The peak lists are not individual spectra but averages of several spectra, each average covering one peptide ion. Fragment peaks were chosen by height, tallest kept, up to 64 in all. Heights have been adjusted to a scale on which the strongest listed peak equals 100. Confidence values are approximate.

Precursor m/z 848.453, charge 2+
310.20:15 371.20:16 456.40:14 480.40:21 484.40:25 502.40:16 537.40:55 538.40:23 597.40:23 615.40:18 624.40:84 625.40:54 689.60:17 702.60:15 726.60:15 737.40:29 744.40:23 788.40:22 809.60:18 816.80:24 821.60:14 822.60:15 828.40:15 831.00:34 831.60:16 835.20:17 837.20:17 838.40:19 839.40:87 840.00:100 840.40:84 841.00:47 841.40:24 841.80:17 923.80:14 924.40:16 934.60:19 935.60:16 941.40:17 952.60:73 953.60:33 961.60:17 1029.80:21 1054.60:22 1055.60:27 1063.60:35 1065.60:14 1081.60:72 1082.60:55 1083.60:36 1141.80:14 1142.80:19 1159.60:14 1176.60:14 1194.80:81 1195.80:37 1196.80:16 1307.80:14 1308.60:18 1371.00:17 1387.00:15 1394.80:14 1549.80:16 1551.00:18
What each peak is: y2 310.20; b4-H2O 371.20; y4 480.40; b5-H2O 484.40; b5 502.40; y5 537.40; y5 13C 538.40; b6-H2O 597.40; b6 615.40; y6 624.40; y7 737.40; b7 744.40; y8 838.40; parent-H2O^2+ 839.40; y9-H2O 934.60; y9 952.60; y9 13C 953.60; b10-H2O 1054.60; b10-NH3 1055.60; y10 1081.60; y10 13C 1082.60; b11 1159.60; y11 1194.80; y11 13C 1195.80; y12 1307.80; y13 1394.80; b15 1549.80; b15 13C 1551.00
Assignment: MGLSLLENTLSGGLYK
Match confidence: 0.99
PTMs: none
Chemical formula: C75H126N18O24S
Explained intensity: 52%
Bond coverage: 12 of 15

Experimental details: This sample is of Danio rerio origin. The fragments were produced by CID. Fragment m/z values are accurate only to about 0.5.